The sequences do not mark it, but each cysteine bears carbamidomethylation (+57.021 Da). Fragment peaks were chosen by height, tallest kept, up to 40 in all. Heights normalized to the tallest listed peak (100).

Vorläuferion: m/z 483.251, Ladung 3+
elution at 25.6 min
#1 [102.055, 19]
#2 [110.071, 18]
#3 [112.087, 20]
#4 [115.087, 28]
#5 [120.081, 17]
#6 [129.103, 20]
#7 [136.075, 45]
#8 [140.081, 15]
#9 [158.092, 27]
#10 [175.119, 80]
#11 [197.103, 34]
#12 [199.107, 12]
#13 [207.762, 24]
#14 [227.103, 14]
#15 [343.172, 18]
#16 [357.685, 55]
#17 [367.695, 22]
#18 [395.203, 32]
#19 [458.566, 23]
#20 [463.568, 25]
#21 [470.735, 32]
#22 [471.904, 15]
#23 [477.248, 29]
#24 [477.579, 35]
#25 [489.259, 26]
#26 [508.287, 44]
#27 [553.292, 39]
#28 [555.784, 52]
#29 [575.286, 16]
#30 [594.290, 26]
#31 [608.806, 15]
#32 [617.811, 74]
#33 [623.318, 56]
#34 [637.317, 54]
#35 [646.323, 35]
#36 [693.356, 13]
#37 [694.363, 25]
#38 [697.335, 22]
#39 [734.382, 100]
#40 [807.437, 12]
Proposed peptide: GREQSRPELGYR
Match confidence: 99%
Intensity explained: 71% | Species: Amycolatopsis mediterranei | Precursor neutral mass: 1446.731 Da
Labelled peaks: immonium E at 102.055, immonium R-NH3 at 112.087, immonium Y at 136.075, y1-NH3 at 158.092, y1 at 175.119, b2-NH3 at 197.103, internal PE-CO at 199.107, internal PE at 227.103, b3 at 343.172, b6(2+) at 357.685, y6(2+) at 367.695, y3 at 395.203, b8(2+) at 470.735, precursor-H2O(3+) at 477.248, precursor-NH3(3+) at 477.579, y8(2+) at 489.259, y4 at 508.287, y9(2+) at 553.292, b10(2+) at 555.784, y10-H2O(2+) at 608.806, y10(2+) at 617.811, b11(2+) at 637.317, b6-NH3 at 697.335, y6 at 734.382

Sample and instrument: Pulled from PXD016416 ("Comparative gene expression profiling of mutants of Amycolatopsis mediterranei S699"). The sample analysed here came from Amycolatopsis mediterranei S699. The proteins were cleaved with trypsin. Source instrument: Q Exactive.